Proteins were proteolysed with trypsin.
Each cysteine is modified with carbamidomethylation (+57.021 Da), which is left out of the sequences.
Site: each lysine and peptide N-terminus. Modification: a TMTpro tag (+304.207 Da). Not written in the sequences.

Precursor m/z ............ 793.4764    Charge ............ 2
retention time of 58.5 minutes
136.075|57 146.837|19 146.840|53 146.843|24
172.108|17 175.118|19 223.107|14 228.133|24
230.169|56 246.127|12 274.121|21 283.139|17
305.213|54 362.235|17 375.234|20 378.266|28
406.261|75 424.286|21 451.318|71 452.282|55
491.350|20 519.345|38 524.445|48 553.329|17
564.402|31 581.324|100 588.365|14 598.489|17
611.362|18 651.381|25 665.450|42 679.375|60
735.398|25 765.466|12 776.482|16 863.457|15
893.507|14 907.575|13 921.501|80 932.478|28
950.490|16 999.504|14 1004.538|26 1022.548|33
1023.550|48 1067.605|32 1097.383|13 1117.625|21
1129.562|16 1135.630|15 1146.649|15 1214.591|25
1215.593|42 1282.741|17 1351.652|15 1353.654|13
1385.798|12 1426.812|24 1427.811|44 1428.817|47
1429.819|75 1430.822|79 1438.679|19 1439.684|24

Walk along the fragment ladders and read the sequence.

The 2+ precursor ion, m/z 793.4764, has neutral mass 1584.938 Da.

Reading from the C-terminal end, the y series starts at water plus a proton (19.018):
y1 451.318: +432.300 = K(+304.21)
y2 564.402: +113.084 = L/I
y3 665.450: +101.048 = T
y5 907.575: +242.125 = a mass that would fit E + L/I
y6 1067.605: +160.030 = C(+57.02)
From the last y ion up to MH+: 518.34 = a mass that would fit L/I + T, after taking off the terminal +304.21

b series read N-terminus first; origin at a proton (1.007):
b1 406.261: +405.254 = T with the terminal +304.21
b2 519.345: +113.084 = L/I
b3 679.375: +160.030 = C(+57.02)
b5 921.501: +242.126 = a mass that would fit E + L/I
b6 1022.548: +101.047 = T
b7 1135.630: +113.082 = L/I
Interval from the last b ion to the full peptide (MH+ less H2O): 432.30 = K(+304.21)

Reading, N- to C-terminus: TLC[gap 242.126]TLK (unresolved stretches are given as masses). Any L could be I.

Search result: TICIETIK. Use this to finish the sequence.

Gap 242.126 -> IE (242.127)
Calculated mass 1584.941 Da; observed 1584.938 Da.

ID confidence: secure
Marked peaks: 305.213 intact tag; 378.266 a(1); 406.261 b(1); 451.318 y(1); 491.350 a(2); 519.345 b(2); 564.402 y(2); 651.381 a(3); 665.450 y(3); 679.375 b(3); 776.482 y(4)-H2O; 893.507 a(5); 907.575 y(5); 921.501 b(5); 1004.538 b(6)-H2O; 1022.548 b(6); 1067.605 y(6); 1117.625 b(7)-H2O; 1135.630 b(7)